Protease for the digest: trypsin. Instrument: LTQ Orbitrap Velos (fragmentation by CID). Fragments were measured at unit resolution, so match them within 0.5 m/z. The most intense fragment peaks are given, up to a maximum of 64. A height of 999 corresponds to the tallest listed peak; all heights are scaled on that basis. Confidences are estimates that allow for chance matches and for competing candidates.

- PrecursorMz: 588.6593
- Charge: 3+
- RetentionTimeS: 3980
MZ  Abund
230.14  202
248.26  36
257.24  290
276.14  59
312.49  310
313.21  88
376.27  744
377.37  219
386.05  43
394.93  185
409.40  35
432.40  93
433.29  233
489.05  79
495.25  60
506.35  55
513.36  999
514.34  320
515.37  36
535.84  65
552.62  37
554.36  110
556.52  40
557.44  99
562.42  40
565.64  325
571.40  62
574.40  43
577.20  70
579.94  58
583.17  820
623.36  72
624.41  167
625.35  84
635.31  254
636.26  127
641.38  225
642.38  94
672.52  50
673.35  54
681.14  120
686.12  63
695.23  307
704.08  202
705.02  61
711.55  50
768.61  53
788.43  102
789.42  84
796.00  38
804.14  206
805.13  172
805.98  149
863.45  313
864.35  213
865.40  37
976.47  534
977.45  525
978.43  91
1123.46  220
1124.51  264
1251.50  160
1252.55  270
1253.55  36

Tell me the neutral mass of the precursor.
1762.956 Da. Working: subtract the proton mass 1.00728 from the m/z, then multiply by 3.

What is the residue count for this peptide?
9 amino acid residues.

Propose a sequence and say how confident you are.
{"(+229.16)-LYEC(+125.05)LFQHK(+229.16)": "99%"}

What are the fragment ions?
y_2 513.36
y_1 376.27
b_5 976.47
y_6 2+ 565.64
y_2 isotope 514.34
b_4 863.45
b_8 2+ 695.23
y_2 2+ 257.24
b_3 635.31
y_3 641.38
b_6 1123.46
y_1 isotope 377.37
b_4 isotope 864.35
y_4 2+ 394.93
y_3-NH3 624.41
b_7 1251.50
b_3 isotope 636.26
y_4 788.43
y_3 isotope 642.38
b_4 2+ 432.40
y_3-NH3 isotope 625.35
y_3-H2O 623.36
y_2-H2O 495.25
b_2 506.35
y_8 2+ 711.55
b_6 2+ 562.42

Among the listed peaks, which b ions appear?
b2, b3, b4, b5, b6, b7 and b8.

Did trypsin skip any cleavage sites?
No missed cleavages.

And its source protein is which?
Glutamine--tRNA ligase (Qars1, Q8BML9), residues 691 to 699.